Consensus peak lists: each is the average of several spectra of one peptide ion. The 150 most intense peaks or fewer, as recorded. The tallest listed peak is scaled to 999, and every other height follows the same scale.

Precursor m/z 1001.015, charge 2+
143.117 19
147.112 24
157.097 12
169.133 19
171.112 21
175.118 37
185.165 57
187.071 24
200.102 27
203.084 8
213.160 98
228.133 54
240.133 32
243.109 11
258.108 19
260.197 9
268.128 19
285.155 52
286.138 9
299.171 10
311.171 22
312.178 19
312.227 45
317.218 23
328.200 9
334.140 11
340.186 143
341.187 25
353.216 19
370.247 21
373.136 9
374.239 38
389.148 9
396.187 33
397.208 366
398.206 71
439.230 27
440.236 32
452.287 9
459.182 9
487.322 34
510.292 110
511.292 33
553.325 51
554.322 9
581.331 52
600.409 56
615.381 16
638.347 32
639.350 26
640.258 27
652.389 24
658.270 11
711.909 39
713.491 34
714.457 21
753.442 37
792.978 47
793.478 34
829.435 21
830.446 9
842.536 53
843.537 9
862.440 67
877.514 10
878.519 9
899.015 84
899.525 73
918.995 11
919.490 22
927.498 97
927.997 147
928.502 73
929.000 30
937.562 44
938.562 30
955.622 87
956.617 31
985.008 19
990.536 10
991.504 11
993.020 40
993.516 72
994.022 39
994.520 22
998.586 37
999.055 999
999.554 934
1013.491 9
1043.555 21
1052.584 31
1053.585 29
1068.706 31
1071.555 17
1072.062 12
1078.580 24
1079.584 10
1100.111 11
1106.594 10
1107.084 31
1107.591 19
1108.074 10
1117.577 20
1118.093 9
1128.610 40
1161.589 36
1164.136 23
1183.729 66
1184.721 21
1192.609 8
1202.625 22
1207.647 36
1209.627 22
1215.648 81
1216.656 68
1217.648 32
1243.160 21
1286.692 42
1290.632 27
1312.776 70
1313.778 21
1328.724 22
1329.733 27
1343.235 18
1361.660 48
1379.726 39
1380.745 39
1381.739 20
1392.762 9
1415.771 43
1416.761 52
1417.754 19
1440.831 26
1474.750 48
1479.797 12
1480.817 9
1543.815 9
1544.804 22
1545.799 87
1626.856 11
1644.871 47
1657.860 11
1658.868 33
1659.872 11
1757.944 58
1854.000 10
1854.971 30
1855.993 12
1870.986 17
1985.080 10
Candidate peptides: {"M(ox)PVNQSIYDALTVLQHR": "90%"}
Monoisotopic mass: 2000.0149 Da; Explained intensity: 16%; Organism: Escherichia coli; Residues the ladder does not order: P2-V3, A10-L11
Annotation: 175.118 y1+ | 312.178 y2+ | 440.236 y3+ | 553.325 y4+ | 554.322 y4+ M+1 | 652.389 y5+ | 753.442 y6+ | 829.435 y14++ | 918.995 y16-NH3++ | 919.490 y16-NH3++ M+1 | 927.498 y16++ | 927.997 y16++ M+1 | 928.502 y16++ M+2 | 929.000 y16++ M+3 | 937.562 y8+ | 938.562 y8+ M+1 | 1052.584 y9+ | 1053.585 y9+ M+1 | 1215.648 y10+ | 1216.656 y10+ M+1 | 1217.648 y10+ M+2 | 1328.724 y11+ | 1329.733 y11+ M+1 | 1415.771 y12+ | 1416.761 y12+ M+1 | 1417.754 y12+ M+2 | 1543.815 y13+ | 1657.860 y14+ | 1854.000 y16+

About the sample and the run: Species of origin: Escherichia coli. Fragmentation technique: HCD.